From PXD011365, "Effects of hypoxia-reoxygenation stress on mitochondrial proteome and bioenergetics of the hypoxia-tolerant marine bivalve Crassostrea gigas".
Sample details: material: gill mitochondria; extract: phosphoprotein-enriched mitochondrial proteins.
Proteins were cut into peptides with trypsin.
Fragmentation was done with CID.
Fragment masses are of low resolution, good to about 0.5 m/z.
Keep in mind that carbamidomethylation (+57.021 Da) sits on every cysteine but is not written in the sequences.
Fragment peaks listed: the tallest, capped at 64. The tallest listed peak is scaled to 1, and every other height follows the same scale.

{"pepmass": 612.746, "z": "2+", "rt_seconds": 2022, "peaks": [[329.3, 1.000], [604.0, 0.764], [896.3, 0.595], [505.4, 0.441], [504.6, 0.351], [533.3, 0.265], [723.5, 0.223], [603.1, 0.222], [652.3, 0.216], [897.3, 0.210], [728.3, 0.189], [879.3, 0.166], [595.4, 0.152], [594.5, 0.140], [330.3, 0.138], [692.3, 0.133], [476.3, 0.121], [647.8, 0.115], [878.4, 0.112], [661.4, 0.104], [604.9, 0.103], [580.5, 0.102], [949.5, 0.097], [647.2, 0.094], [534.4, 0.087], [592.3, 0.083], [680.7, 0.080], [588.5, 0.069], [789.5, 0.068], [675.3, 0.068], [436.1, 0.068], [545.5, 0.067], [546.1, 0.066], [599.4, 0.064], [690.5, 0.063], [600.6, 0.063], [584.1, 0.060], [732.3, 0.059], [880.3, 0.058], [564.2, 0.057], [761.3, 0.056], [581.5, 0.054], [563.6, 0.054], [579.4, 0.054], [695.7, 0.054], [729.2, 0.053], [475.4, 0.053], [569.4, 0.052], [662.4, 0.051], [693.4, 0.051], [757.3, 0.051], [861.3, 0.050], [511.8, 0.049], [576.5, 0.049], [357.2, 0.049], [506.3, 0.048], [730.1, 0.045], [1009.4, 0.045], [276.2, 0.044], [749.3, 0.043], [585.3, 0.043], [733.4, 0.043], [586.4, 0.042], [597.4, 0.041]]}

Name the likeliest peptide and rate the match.
- CDCQQGFPGR, 0.99

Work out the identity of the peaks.
| m/z | ion |
|---|---|
| 329.3 | y3 |
| 604.0 | p-H2O²⁺ |
| 896.3 | b7 |
| 533.3 | y5 |
| 897.3 | b7 M+1 |
| 879.3 | b7-NH3 |
| 692.3 | b5 |
| 476.3 | y4 |
| 878.4 | b7-H2O |
| 661.4 | y6 |
| 949.5 | y8 |
| 534.4 | y5 M+1 |
| 789.5 | y7 |
| 675.3 | b5-NH3 |
| 436.1 | b3 |
| 732.3 | b6-NH3 |
| 880.3 | b7-NH3 M+1 |
| 564.2 | b4 |
| 662.4 | y6 M+1 |
| 693.4 | b5 M+1 |
| 276.2 | b2 |
| 749.3 | b6 |

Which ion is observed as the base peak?
The peak at m/z 329.3 belongs to y3, i.e. the last 3 residues (PGR), charge 1+.

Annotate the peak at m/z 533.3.
Identity of m/z 533.3: y5 - the last 5 residues (GFPGR), charge 1+.

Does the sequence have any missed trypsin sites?
Missed cleavages: none.